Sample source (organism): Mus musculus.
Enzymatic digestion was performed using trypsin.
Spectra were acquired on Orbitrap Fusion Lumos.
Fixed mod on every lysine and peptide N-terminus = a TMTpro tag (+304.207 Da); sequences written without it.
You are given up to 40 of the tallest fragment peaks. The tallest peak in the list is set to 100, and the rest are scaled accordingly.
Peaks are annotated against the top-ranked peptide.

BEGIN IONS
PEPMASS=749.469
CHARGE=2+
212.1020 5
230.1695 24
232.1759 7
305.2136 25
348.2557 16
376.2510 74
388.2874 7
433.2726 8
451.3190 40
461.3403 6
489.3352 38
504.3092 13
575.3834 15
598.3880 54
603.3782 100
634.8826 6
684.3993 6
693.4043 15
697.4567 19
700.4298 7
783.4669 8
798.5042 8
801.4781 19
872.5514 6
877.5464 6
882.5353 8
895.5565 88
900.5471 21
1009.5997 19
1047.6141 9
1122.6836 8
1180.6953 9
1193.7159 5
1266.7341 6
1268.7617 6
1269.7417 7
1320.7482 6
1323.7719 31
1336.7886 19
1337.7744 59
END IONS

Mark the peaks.
451.32 (y1 +K); 598.39 (y2 +F); 697.46 (y3 +V); 798.50 (y4 +T); 895.56 (y5 +P); 1009.60 (y6 +N); 1122.68 (y7 +L); 376.25 (b1 +A); 489.34 (b2 +L); 603.38 (b3 +N); 700.43 (b4 +P); 801.48 (b5 +T); 900.55 (b6 +V); 1047.61 (b7 +F); 877.55 (y5-H2O); 783.47 (b5-H2O); 882.54 (b6-H2O); 348.26 (a1); 461.34 (a2); 575.38 (a3); 872.55 (a6); 212.10 (internal NP); 305.21 (intact tag)

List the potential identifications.
ALNPTVFK
Confidence: almost certain
Close rivals: none found

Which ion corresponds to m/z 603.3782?
m/z 603.3782 is assigned as b3, that is, the first 3 residues (ALN), charge 1+.